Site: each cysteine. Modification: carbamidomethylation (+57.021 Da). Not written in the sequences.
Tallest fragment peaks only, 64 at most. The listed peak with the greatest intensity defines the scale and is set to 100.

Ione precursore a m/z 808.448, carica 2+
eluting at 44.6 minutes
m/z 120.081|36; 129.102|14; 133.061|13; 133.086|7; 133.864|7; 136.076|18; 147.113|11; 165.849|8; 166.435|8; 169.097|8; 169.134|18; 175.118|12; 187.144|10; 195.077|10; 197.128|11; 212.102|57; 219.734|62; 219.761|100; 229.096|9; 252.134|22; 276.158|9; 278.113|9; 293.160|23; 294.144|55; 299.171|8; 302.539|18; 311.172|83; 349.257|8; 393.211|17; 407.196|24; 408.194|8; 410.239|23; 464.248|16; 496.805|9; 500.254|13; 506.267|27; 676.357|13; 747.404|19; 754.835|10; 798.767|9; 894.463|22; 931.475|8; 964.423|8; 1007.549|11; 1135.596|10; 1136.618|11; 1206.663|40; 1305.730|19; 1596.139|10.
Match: NPVVAQLFAGIVMEK
Estimated confidence: almost certain
Mods: none | Molecular formula: C74H122N18O20S | Calculated mass: 1614.8803 Da | Explained intensity: 59% | Bonds covered: 12 of 14 | Source protein: Myosin-A (O00934) | Position in protein: 620-634 | Species: Toxoplasma gondii | Observed mass: 1614.881 Da
Explained peaks: 120.081 = imm. F, 129.102 = y1-18, 147.113 = y1, 169.134 = int PV-28, 195.077 = b2-17, 197.128 = int PV, 212.102 = b2, 276.158 = y2, 293.160 = b3-18, 294.144 = b3-17, 299.171 = int VAQ, 311.172 = b3, 393.211 = b4-17, 407.196 = y3, 410.239 = b4, 464.248 = b5-17, 506.267 = y4, 676.357 = y6, 747.404 = y7, 894.463 = y8, 1007.549 = y9, 1135.596 = y10, 1206.663 = y11, 1305.730 = y12

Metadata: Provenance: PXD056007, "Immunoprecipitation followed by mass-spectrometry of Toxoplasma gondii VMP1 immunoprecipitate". Sample species: Toxoplasma gondii RH. Sample details: strain: RH TIR1; material: tachyzoites grown in human foreskin fibroblasts; genotype: parental (RHTIR1); treatment: no auxin (IAA); time: 48 h post-infection; extract: anti-HA immunoprecipitate. The protease here was trypsin. The peptide ions were fragmented by HCD; the mass spectrometer was Q Exactive HF.